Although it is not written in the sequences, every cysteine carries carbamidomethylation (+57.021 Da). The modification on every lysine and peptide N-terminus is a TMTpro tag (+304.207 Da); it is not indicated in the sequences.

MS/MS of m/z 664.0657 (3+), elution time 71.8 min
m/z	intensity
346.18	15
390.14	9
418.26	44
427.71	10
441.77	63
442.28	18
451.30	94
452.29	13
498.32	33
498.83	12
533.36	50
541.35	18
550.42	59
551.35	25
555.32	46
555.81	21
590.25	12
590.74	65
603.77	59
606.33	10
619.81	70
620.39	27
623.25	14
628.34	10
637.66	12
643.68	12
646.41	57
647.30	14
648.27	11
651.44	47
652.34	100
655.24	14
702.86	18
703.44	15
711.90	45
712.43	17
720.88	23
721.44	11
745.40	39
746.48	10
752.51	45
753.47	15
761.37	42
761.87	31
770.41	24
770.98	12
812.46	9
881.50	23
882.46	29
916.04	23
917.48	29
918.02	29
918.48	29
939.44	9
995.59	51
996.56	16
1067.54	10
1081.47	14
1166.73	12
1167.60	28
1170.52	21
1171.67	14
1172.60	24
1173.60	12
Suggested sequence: VLIDHLNETTVK
Estimated probability: 95%
Modified residues: only the fixed ones | Molecular formula: C77[13C]14H154N18[15N]4O26 | Precursor mass error: -0.2 ppm | Matched intensity: 41% | Backbone bonds with an ion: 7 of 11 | Order not fixed by the main ion series: V1-D4, L6-N7
Ions assigned:
346.18	15	?
390.14	9	?
418.26	44	?
427.71	10	?
441.77	63	?
442.28	18	?
451.30	94	y1
452.29	13	y1 isotope
498.32	33	y6++ or b6++
498.83	12	?
533.36	50	y2-NH3
541.35	18	?
550.42	59	y2
551.35	25	y2 isotope
555.32	46	?
555.81	21	b7++
590.25	12	?
590.74	65	?
603.77	59	?
606.33	10	?
619.81	70	b8++
620.39	27	?
623.25	14	y8++
628.34	10	?
637.66	12	?
643.68	12	?
646.41	57	?
647.30	14	?
648.27	11	?
651.44	47	y3
652.34	100	?
655.24	14	?
702.86	18	?
703.44	15	?
711.90	45	b10-H2O++
712.43	17	?
720.88	23	b10++
721.44	11	?
745.40	39	b4
746.48	10	b4 isotope
752.51	45	y4
753.47	15	y4 isotope
761.37	42	?
761.87	31	?
770.41	24	b11++
770.98	12	?
812.46	9	?
881.50	23	y5
882.46	29	b5
916.04	23	?
917.48	29	?
918.02	29	?
918.48	29	?
939.44	9	?
995.59	51	y6 or b6
996.56	16	?
1067.54	10	?
1081.47	14	?
1166.73	12	?
1167.60	28	?
1170.52	21	?
1171.67	14	?
1172.60	24	?
1173.60	12	?

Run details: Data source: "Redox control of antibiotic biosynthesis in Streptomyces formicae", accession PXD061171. Sample source (organism): Streptomyces formicae. Recorded for this sample: material: whole-cell biomass; medium: SFM agar; time: 5 days growth. Digestion was done with trypsin. The fragmentation method was CID, and the measurements were made on Orbitrap Eclipse. Fragment m/z values are accurate only to about 0.5.